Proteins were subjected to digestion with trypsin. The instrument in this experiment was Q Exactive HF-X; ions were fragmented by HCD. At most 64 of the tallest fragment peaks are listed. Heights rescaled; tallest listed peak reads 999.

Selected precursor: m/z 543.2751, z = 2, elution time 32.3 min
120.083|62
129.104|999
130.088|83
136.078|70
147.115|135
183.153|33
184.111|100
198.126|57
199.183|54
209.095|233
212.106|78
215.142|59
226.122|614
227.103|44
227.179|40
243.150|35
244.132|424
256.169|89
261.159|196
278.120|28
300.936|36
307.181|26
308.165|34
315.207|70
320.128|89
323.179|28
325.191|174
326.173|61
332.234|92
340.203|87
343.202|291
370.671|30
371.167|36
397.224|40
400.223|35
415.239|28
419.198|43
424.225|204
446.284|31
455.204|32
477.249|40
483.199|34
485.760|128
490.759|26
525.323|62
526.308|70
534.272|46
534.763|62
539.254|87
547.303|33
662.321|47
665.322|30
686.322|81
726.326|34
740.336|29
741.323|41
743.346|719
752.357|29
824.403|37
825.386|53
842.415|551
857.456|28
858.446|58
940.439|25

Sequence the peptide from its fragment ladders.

A precursor at m/z 543.2751 with charge 2+ means a neutral mass of 1084.536 Da.

Start at 19.018 (water plus a proton) and follow the y series from the C-terminus:
y1 147.115: +128.097 = K
y2 261.159: +114.044 = N
y3 424.225: +163.066 = Y
y4 539.254: +115.029 = D
y5 686.322: +147.068 = F
y6 743.346: +57.024 = G
y7 842.415: +99.069 = V
Going from the last y ion to the whole peptide (MH+): 243.13 = a mass that would fit D + K, or R + S

b ladder as read from the N-terminus, with a proton (1.007) as the base:
b2 244.132: +243.125 = a mass that would fit D + K, or R + S
b3 343.202: +99.070 = V
b4 400.223: +57.021 = G
b6 662.321: +262.098 = a mass that would fit D + F, or M + M
b7 825.386: +163.065 = Y
Final b -> MH+ less water: 242.15 = a mass that would fit E + L/I, or K + N

Combined: [gap 243.125]VGFDYNK. These steps give only the mass of each gap.

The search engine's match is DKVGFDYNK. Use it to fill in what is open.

243.125 = DK (calculated 243.122)
The peptide's calculated mass is 1084.519 Da.

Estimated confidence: firm, 99%
Peak labels: 120.083 (immonium F), 129.104 (y(1)-H2O), 130.088 (y(1)-NH3), 136.078 (immonium Y), 147.115 (y(1)), 226.122 (b(2)-H2O), 227.103 (b(2)-NH3), 243.150 (y(2)-H2O), 244.132 (b(2)), 261.159 (y(2)), 315.207 (a(3)), 320.128 (internal-GFD), 325.191 (b(3)-H2O), 326.173 (b(3)-NH3), 343.202 (b(3)), 400.223 (b(4)), 419.198 (internal-VGFD), 424.225 (y(3)), 477.249 (y(8)-NH3²⁺), 485.760 (y(8)²⁺), 534.272 (prec-H2O²⁺), 534.763 (prec-NH3²⁺), 539.254 (y(4)), 662.321 (b(6)), 686.322 (y(5)), 726.326 (y(6)-NH3), 743.346 (y(6)), 824.403 (y(7)-H2O), 825.386 (b(7)), 842.415 (y(7))